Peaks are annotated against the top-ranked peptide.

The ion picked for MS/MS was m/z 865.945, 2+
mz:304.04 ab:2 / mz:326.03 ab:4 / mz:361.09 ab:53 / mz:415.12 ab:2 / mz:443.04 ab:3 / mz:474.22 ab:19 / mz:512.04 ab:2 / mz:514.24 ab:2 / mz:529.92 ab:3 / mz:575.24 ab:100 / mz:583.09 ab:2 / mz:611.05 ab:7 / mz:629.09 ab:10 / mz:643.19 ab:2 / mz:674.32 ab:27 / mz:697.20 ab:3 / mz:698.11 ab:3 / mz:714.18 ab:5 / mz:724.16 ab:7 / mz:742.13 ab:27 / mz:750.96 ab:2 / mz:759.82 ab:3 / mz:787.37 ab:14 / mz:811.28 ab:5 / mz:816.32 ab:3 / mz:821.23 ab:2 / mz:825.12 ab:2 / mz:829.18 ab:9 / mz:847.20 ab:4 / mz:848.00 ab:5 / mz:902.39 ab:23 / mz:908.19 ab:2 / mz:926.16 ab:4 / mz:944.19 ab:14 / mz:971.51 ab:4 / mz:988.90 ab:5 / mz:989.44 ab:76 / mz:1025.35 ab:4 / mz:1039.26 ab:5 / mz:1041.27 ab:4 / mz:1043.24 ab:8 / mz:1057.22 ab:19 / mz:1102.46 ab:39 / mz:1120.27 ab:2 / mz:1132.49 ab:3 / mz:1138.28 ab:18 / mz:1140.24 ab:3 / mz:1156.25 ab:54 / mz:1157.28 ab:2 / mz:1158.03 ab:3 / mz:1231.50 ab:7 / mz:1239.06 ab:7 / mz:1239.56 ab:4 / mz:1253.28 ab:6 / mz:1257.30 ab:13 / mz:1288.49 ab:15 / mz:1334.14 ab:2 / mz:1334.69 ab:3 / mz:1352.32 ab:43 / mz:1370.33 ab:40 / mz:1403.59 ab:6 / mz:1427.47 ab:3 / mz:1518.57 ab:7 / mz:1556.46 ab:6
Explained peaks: y2 (304.04), y3 (361.09), y4 (474.22), y5 (575.24), y6 (674.32), y7 (787.37), y8 (902.39), y9 (989.44), y10 (1102.46), y11 (1231.50), y12 (1288.49), y13 (1403.59), y14 (1518.57), y14++ (759.82), y15++ (816.32), b4 (443.04), b6 (629.09), b7 (742.13), b8 (829.18), b9 (944.19), b10 (1057.22), b11 (1156.25), b12 (1257.30), b13 (1370.33), b14 (1427.47), b15 (1556.46), y9-H2O (971.51), b6-H2O (611.05), b7-H2O (724.16), b8-H2O (811.28), b9-H2O (926.16), b10-H2O (1039.26), b11-H2O (1138.28), b12-H2O (1239.56), a4 (415.12), a7 (714.18), b11 iso1 (1157.28)
Hits:
- VLDDGEISDLVTIGER [secure, 99%]
Mods: none
Monoisotopic mass: 1729.8734 Da
Cleavages seen: 15 of 15
From protein: Probable phosphoenolpyruvate synthase (ppsA, Q9HSA1)
Protein positions: 267-282
Stretches of unproven order: none

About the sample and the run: Species in the dataset: Halobacterium salinarum and Homo sapiens. Sample details: strain: NRC-1; material: gas vesicle-depleted cell lysate; medium: complex Halobacterium medium with trace metals (CM+). For digestion, trypsin was used. MS2 spectra: CID, acquired on LTQ Orbitrap. The fragment scans are low resolution (about ±0.5 m/z).